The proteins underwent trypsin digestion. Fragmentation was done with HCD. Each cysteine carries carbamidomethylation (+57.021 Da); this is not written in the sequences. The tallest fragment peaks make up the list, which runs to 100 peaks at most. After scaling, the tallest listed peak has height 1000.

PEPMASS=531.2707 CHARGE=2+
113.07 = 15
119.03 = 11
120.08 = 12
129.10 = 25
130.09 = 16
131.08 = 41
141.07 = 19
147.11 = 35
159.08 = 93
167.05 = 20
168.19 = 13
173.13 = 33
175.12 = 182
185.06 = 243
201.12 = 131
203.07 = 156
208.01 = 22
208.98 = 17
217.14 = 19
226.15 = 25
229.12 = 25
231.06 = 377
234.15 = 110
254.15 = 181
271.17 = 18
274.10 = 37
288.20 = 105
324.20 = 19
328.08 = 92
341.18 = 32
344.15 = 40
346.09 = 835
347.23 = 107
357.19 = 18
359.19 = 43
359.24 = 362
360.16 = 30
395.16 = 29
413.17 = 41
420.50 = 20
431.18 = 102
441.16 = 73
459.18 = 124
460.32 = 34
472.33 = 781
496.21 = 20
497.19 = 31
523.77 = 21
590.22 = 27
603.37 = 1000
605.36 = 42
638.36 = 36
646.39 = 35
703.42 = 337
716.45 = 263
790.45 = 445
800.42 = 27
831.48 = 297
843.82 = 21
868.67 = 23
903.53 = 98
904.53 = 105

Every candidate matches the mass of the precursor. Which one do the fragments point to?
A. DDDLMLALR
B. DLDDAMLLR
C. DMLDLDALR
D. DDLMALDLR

DDDLMLALR, option A. Matches (b and y ions) = 11 for A, 6 for B, 4 for C and 5 for D.

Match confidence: 0.99
Matched peaks: 175.12 (y1); 288.20 (y2); 359.24 (y3); 472.33 (y4); 603.37 (y5); 716.45 (y6); 831.48 (y7); 231.06 (b2); 346.09 (b3); 459.18 (b4); 590.22 (b5); 271.17 (y2-NH3); 328.08 (b3-H2O); 441.16 (b4-H2O); 203.07 (a2); 431.18 (a4); 201.12 (int DL-CO); 229.12 (int DL); 344.15 (int DDL); 360.16 (int DLM)